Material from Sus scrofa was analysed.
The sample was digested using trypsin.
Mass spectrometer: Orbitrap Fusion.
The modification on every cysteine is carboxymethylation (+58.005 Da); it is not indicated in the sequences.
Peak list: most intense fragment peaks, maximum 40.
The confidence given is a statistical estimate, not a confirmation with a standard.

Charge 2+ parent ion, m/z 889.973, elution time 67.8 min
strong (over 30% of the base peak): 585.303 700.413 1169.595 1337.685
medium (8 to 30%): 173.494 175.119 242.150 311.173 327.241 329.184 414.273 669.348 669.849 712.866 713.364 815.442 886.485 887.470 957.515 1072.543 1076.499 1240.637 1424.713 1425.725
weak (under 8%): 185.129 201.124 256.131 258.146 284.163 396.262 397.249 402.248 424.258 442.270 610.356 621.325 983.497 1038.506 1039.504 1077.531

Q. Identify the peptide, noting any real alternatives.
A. LAGLSPAPDAADGGLAGAVR (prob. 99%)

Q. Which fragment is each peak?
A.
- y1, 175.119
- y4, 402.248
- y8, 700.413
- y9, 815.442
- y10, 886.485
- y11, 957.515
- y12, 1072.543
- y13, 1169.595
- y13^2, 585.303
- y14, 1240.637
- y15, 1337.685
- y15^2, 669.348
- y16, 1424.713
- y16^2, 712.866
- b2, 185.129
- b3, 242.150
- b5, 442.270
- b7, 610.356
- b5-18, 424.258
- a5, 414.273
- internal-LS, 201.124
- internal-SPA, 256.131
- internal-GLS, 258.146
- internal-AGLS, 329.184
- y15^2 iso1, 669.849
- y16^2 iso1, 713.364
- y16 iso1, 1425.725

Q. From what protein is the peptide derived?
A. Cytoskeleton-associated protein 4 (A0A480UGN8), residues 446 to 465.

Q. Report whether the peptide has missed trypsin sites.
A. There are none.

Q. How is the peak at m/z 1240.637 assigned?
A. m/z 1240.637 is y14: the last 14 residues (APDAADGGLAGAVR), charge 1+.